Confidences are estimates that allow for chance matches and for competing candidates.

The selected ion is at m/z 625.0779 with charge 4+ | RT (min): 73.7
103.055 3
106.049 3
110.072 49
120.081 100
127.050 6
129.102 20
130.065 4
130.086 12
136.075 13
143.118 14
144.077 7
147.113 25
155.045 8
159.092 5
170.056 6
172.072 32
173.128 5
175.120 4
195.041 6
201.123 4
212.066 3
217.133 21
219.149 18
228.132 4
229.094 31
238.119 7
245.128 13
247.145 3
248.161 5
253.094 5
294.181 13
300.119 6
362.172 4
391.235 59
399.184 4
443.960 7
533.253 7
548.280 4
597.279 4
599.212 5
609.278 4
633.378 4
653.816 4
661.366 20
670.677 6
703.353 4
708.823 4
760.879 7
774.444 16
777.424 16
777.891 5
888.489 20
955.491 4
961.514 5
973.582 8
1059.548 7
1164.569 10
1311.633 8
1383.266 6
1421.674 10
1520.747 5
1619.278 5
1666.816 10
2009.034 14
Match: NGGIFVDIIRDEAHDAGLNVPFK
Posterior probability: 90%
Elemental formula: C112H173N31O34 | Calculated monoisotopic mass: 2496.2761 Da | Explained intensity: 64% | Bonds covered: 9 of 22 | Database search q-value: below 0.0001 | Order taken from the database: N1-G2, I4-F5, I8-A16, G17-V20
Peak assignments: 147.113 is y1; 294.181 is y2; 391.235 is y3; 774.444 is y7; 955.491 is y17^2; 2009.034 is y18; 172.072 is b2; 229.094 is b3; 703.353 is b7; 129.102 is y1-H2O; 130.086 is y1-NH3; 155.045 is b2-NH3; 212.066 is b3-NH3; 1520.747 is b14-NH3; 760.879 is b14-NH3^2; 144.077 is a2; 217.133 is int. PF-CO; 219.149 is int. FV-CO; 228.132 is int. LN; 245.128 is int. PF; 247.145 is int. FV; 253.094 is int. HD; 362.172 is int. FVD; 110.072 is imm. H; 120.081 is imm. F

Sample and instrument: Conditions of this sample: material: cell pellet. The protease used was trypsin. These spectra were measured on Q Exactive.